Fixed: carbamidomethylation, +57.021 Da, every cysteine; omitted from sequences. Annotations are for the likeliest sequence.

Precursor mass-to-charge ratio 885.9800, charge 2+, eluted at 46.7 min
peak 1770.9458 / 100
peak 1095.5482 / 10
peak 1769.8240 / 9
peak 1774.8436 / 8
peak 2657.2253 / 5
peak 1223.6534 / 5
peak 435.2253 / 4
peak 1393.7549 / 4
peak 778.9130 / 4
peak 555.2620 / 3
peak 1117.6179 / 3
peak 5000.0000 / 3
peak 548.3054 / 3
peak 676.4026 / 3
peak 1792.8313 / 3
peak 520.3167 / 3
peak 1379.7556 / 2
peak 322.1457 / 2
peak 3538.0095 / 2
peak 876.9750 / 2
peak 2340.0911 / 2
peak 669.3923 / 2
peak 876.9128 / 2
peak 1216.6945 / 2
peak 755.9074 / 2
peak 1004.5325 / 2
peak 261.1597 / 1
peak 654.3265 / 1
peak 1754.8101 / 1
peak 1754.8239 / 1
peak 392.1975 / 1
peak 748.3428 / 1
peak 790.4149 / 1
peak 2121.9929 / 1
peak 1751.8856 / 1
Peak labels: y2 +NK 261.1597 | y3 +M 392.1975 | y4 +Y 555.2620 | y5 +V 654.3265 | y10 1095.5482 | y11 +K 1223.6534 | y13 +GI 1393.7549 | y14²⁺ +Y 778.9130 | b4 435.2253 | b5 +I 548.3054 | b6 +K 676.4026 | b10 1004.5325 | b11 +I 1117.6179 | b12 +V 1216.6945 | b13 +Y 1379.7556 | b14²⁺ +M 755.9074 | a5 520.3167 | precursor-H2O²⁺ 876.9750 | precursor 1770.9458
Proposed sequence: ITYGIKPSGSIVYMNK
Posterior probability: 99%
Close rivals: -
PTMs: none; Monoisotopic mass: 1769.9386 Da; Bond coverage: 10 of 15; Order not shown by the fragments: I1-T2, P7-S10, N15-K16

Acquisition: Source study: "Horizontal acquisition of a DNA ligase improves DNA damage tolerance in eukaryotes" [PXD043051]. Sample source (organism): Adineta vaga. The digesting enzyme was trypsin. The instrument used was timsTOF Pro.